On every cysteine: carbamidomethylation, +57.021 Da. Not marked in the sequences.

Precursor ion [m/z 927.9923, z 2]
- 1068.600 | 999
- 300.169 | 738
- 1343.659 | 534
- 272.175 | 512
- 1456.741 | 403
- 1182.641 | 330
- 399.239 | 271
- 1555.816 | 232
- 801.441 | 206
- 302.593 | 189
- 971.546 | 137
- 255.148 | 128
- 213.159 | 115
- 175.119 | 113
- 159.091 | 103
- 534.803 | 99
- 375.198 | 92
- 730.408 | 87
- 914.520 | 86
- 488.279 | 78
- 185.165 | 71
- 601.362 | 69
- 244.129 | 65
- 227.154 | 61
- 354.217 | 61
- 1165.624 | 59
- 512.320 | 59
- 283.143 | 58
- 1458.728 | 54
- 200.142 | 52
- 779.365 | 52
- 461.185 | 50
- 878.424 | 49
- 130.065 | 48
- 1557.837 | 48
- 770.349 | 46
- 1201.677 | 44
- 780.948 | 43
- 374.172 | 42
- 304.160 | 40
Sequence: WLVLCN[+0.9840]PGLAEIIAER
Estimated confidence: very high, 99%
Modifications: deamidation on N6
Elemental formula: C84H135N21O24S
Calculated mass: 1853.9710 Da
Precursor mass error: -0.5 ppm
Intensity explained: 79%
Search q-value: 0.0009
Protein: Glycogen phosphorylase, muscle form (PYGM, P00489)
Order not fixed by the main ion series: W1-L2, C5-N6
Fragment annotation:
imm. W: 159.091
y1: 175.119
internal LV-CO: 185.165
internal LV: 213.159
a2: 272.175
b2: 300.169
y2: 304.160
y3: 375.198
b3: 399.239
y4: 488.279
b4: 512.320
y10++: 534.803
y5: 601.362
y6: 730.408
b6-NH3: 770.349
y7: 801.441
y8: 914.520
y9: 971.546
y10: 1068.600
y11-H2O: 1165.624
y12: 1343.659
y13: 1456.741
y14: 1555.816

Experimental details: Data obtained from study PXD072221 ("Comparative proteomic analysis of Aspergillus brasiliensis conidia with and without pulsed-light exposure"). The sample was sourced from Aspergillus brasiliensis CBS 101740. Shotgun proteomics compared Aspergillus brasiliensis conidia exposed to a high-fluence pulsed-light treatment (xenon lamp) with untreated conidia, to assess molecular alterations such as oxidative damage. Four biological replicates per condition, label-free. Sample conditions: strain: CBS 101740; material: conidia; treatment: untreated control; dose: 0 J/cm2. enzyme=trypsin. Instrument of acquisition: Q Exactive HF.